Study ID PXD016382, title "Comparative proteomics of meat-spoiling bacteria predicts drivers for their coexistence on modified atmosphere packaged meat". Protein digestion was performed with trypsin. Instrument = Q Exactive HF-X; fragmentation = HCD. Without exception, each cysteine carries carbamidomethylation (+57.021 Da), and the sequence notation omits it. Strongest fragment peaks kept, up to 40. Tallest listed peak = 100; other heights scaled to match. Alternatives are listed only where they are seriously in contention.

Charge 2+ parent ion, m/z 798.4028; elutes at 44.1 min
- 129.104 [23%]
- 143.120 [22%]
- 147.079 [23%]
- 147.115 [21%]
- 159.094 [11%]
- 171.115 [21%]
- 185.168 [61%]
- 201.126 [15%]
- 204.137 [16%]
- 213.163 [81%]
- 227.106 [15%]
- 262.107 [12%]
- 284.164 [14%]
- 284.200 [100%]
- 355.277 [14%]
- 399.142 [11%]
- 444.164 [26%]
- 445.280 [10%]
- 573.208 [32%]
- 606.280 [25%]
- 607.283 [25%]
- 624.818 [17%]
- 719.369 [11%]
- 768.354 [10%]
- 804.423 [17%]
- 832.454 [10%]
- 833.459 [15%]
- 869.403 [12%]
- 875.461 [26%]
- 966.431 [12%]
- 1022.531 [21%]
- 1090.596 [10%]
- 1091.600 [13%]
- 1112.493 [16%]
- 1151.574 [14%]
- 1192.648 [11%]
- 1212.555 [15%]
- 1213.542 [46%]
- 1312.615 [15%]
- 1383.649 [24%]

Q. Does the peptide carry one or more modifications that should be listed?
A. Yes, this peptide carries deamidation on N11.

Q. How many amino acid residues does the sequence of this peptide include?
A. Number of residues: 14.

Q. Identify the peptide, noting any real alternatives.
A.
1. VLAVTDQTFEN(deam)ETK: 90%

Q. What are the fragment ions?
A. y1-H2O (129.104) | int AV-CO (143.120) | y1 (147.115) | int AV (171.115) | a2 (185.168) | int VT (201.126) | b2 (213.163) | b3 (284.200) | y6 (768.354) | y7 (869.403) | y9 (1112.493) | y10 (1213.542) | y11 (1312.615) | y12 (1383.649)

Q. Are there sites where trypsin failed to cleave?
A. No.

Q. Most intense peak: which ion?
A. The peak at m/z 284.200 is assigned to b3, which represents the first 3 residues (VLA), charge 1+.

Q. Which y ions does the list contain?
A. y1, y6, y7, y9, y10, y11 and y12.

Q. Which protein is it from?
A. Thioredoxin (trxA, A0A2R8A1R7, Carnobacterium divergens), residues 2 to 15.